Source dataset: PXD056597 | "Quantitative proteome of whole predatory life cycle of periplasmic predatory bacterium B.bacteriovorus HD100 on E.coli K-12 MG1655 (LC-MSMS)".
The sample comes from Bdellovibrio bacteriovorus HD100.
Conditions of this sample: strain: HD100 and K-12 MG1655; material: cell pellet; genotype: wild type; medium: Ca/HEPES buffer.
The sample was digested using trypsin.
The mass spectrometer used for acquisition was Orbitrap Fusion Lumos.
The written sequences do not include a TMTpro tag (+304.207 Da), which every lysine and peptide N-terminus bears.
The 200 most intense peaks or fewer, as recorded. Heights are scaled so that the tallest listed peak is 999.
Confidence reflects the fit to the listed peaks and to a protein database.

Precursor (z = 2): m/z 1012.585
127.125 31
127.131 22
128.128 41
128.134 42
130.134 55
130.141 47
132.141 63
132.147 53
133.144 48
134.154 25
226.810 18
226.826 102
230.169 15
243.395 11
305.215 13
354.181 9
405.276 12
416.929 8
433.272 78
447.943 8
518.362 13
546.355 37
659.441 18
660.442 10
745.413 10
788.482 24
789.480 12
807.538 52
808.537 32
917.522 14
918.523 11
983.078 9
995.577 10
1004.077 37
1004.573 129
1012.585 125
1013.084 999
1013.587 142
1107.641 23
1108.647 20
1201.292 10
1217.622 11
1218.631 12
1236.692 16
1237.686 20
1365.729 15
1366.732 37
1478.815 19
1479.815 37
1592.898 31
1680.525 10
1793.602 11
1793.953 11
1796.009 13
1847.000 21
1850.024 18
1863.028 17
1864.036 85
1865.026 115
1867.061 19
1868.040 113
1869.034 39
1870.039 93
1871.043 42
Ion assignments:
m/z 807.538: y4
m/z 1107.641: y7 +AND
m/z 1236.692: y8 +E
m/z 1365.729: y9 +E
m/z 1478.815: y10 +L
m/z 433.272: b1 +Q
m/z 546.355: b2 +I
m/z 659.441: b3 +L
m/z 788.482: b4 +E
m/z 917.522: b5 +E
m/z 1217.622: b8 +AND
m/z 1850.024: b11 +VTK
m/z 405.276: a1
m/z 518.362: a2
m/z 1004.077: p-NH3++
m/z 1012.585: p++
m/z 305.215: tag ion
m/z 127.125: reporter ion
m/z 127.131: reporter ion
m/z 128.128: reporter ion
m/z 128.134: reporter ion
m/z 130.134: reporter ion
m/z 130.141: reporter ion
m/z 132.141: reporter ion
m/z 132.147: reporter ion
m/z 133.144: reporter ion
m/z 134.154: reporter ion
m/z 660.442: b3 13C
m/z 789.480: b4 13C
m/z 808.537: y4 13C
m/z 918.523: b5 13C
m/z 1108.647: y7 13C
m/z 1218.631: b8 13C
m/z 1237.686: y8 13C
ID: QILEEANDVTKR (prob. 99%)
Mods: only the fixed ones
Elemental formula: C75[13C]14H152N20[15N]4O28
Monoisotopic mass: 2023.1559 Da
Share of listed intensity explained: 33%
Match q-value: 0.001
Protein match: ATP synthase subunit b (atpF, Q6MGM3)
Location: 117-128
Taxon: Bdellovibrio bacteriovorus
Observed mass: 2023.155 Da
Order not fixed by the main ion series: A6-D8, V9-K11